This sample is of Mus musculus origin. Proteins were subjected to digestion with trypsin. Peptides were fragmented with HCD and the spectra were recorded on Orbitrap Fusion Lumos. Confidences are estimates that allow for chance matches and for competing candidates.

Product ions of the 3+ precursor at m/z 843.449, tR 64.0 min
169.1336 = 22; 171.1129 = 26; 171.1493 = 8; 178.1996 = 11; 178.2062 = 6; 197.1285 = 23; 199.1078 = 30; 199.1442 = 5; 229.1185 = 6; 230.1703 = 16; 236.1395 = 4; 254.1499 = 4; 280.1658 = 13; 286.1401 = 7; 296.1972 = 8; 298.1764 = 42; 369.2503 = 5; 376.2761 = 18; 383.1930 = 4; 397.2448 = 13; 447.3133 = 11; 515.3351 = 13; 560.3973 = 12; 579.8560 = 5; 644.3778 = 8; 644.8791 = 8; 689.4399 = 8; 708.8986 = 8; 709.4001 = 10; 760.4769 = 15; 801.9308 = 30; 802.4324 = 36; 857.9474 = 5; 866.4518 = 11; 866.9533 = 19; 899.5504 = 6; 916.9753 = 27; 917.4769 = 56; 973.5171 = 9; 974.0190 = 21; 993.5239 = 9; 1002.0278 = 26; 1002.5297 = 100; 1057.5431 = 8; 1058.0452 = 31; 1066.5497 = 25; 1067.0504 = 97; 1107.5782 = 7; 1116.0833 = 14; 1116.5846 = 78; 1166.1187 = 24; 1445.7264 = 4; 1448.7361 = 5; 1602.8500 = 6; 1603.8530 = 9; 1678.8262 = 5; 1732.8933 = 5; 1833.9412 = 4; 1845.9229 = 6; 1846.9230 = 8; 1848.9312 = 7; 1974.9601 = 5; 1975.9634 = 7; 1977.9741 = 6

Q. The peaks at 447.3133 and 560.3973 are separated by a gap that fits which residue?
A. Observed 113.0840, residue mass 113.0841, matched to leucine or isoleucine (L/I).

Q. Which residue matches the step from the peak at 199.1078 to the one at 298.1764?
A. The residue matching the gap of 99.0686 is valine (V), residue mass 99.0684.

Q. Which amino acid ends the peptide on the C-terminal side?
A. Lysine, K.

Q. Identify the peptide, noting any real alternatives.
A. TPVVEGLTEGEEEELRAELAK(tmt)
Confidence: 99%
Also possible: none in contention

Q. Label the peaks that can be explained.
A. 169.1336 = int PV-CO, 171.1129 = a2, 171.1493 = int VV-CO, 197.1285 = int PV, 199.1078 = b2, 199.1442 = int VV, 229.1185 = int VE, 230.1703 = intact tag, 280.1658 = b3-H2O, 286.1401 = int VEG, 296.1972 = int PVV, 298.1764 = b3, 369.2503 = a4, 376.2761 = y1, 397.2448 = b4, 447.3133 = y2, 515.3351 = y7++, 560.3973 = y3, 579.8560 = y8++, 644.3778 = y9++, 644.8791 = y9++ isotope, 689.4399 = y4, 708.8986 = y10++, 709.4001 = y10++ isotope, 760.4769 = y5, 801.9308 = y12++, 802.4324 = y12++ isotope, 866.4518 = y13++, 866.9533 = y13++ isotope, 899.5504 = y6-NH3, 916.9753 = y14++, 917.4769 = y14++ isotope, 973.5171 = y15++, 993.5239 = y16-NH3++, 1002.0278 = y16++, 1057.5431 = y17-H2O++, 1058.0452 = y17-NH3++, 1066.5497 = y17++, 1107.5782 = y18-NH3++, 1116.0833 = y18++, 1602.8500 = y12, 1603.8530 = y12 isotope

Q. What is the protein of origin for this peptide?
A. Tumor protein D54 (Tpd52l2, Q9CYZ2), residues 35 to 55.